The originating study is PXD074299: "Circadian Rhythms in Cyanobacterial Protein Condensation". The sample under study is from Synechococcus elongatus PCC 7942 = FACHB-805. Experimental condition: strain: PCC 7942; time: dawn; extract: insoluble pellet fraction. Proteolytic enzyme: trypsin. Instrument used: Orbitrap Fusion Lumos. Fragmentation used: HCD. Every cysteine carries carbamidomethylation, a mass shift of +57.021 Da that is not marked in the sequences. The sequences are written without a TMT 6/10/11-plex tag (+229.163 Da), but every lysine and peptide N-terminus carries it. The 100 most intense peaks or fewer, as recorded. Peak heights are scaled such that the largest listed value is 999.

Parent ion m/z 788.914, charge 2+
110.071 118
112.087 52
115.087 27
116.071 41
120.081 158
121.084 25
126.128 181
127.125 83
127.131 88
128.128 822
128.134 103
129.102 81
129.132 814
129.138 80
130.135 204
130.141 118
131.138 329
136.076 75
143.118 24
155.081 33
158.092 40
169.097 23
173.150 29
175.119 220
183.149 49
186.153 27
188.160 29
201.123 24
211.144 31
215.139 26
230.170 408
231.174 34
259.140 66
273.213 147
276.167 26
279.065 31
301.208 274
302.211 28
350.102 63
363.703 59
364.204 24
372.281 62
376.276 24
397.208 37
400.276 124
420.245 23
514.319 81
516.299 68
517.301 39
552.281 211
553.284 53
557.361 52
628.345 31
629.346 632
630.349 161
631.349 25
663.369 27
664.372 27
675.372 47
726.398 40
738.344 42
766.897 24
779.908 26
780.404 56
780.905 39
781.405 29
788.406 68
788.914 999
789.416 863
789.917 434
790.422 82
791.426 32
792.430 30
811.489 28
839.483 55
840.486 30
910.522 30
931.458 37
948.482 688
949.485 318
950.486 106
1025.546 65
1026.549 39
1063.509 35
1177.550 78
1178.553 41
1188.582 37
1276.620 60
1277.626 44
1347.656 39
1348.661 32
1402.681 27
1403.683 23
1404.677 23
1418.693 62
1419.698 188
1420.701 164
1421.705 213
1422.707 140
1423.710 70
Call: AVNDPIADM(+31.99)LTR
ID confidence: 0.90
Modifications: dioxidation on M9
Molecular formula: C63[13C]4H114N17[15N]O23S
Calculated monoisotopic mass: 1575.8129 Da
Backbone bonds with an ion: 11 of 11
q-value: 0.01
Neutral mass: 1575.813 Da
Stretches of unproven order: none
Peak identities:
m/z 112.087: imm R-17
m/z 126.128: reporter ion
m/z 127.125: reporter ion
m/z 127.131: reporter ion
m/z 128.128: reporter ion
m/z 128.134: reporter ion
m/z 129.132: reporter ion
m/z 129.138: reporter ion
m/z 130.135: reporter ion
m/z 130.141: reporter ion
m/z 131.138: reporter ion
m/z 158.092: y1-17
m/z 175.119: y1
m/z 183.149: internal PI-28
m/z 211.144: internal PI
m/z 215.139: internal LT
m/z 230.170: tag ion
m/z 231.174: tag ion iso1
m/z 259.140: y2-17
m/z 273.213: a1
m/z 276.167: y2
m/z 279.065: internal DM(+31.99)
m/z 301.208: b1
m/z 302.211: b1 iso1
m/z 350.102: internal ADM(+31.99)
m/z 372.281: a2
m/z 397.208: internal DPIA
m/z 400.276: b2
m/z 514.319: b3
m/z 552.281: y4
m/z 553.284: y4 iso1
m/z 629.346: b4
m/z 630.349: b4 iso1
m/z 631.349: b4 iso2
m/z 726.398: b5
m/z 738.344: y6
m/z 779.908: precursor-18^2+
m/z 780.404: precursor-17^2+
m/z 780.905: precursor-17^2+ iso1
m/z 781.405: precursor-17^2+ iso2
m/z 788.914: precursor^2+
m/z 789.416: precursor^2+ iso1
m/z 789.917: precursor^2+ iso2
m/z 790.422: precursor^2+ iso3
m/z 811.489: a6
m/z 839.483: b6
m/z 840.486: b6 iso1
m/z 910.522: b7
m/z 931.458: y8-17
m/z 948.482: y8
m/z 949.485: y8 iso1
m/z 950.486: y8 iso2
m/z 1025.546: b8
m/z 1026.549: b8 iso1
m/z 1063.509: y9
m/z 1177.550: y10
m/z 1178.553: y10 iso1
m/z 1188.582: b9
m/z 1276.620: y11
m/z 1277.626: y11 iso1